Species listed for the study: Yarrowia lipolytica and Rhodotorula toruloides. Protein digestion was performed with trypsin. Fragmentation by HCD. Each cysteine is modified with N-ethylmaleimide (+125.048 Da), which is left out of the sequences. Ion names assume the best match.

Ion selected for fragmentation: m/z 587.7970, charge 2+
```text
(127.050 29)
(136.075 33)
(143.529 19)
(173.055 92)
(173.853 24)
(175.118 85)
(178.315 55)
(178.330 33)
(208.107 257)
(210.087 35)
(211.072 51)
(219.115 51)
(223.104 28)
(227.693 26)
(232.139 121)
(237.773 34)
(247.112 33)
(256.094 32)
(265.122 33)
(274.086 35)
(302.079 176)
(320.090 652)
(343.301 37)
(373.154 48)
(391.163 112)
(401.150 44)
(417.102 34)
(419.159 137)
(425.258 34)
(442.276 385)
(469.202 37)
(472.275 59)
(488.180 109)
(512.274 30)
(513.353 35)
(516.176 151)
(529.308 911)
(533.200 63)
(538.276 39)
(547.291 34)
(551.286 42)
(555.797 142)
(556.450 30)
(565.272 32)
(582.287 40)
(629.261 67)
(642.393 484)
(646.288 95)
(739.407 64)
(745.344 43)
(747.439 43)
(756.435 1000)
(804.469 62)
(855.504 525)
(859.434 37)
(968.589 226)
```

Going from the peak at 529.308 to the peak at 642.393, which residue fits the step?
With a residue mass of 113.084, leucine or isoleucine (L/I) matches the gap of 113.085.

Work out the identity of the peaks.
173.055 b2; 175.118 y1; 219.115 internal M[+15.9949]V-CO; 232.139 y2; 247.112 internal M[+15.9949]V; 256.094 b3-CH4SO; 302.079 b3-H2O; 320.090 b3; 391.163 a4; 401.150 b4-H2O; 419.159 b4; 442.276 y4; 469.202 b5-CH4SO; 516.176 b5-NH3; 529.308 y5; 533.200 b5; 555.797 precursor-CH4SO(2+); 582.287 b6-CH4SO; 629.261 b6-NH3; 642.393 y6; 646.288 b6; 739.407 y7-NH3; 756.435 y7; 855.504 y8

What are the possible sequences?
N[+0.9840]GM[+15.9949]VNISPIGR (confidence 0.99)

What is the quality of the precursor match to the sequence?
A theoretical m/z of 587.7979 puts the error at -1.5 ppm.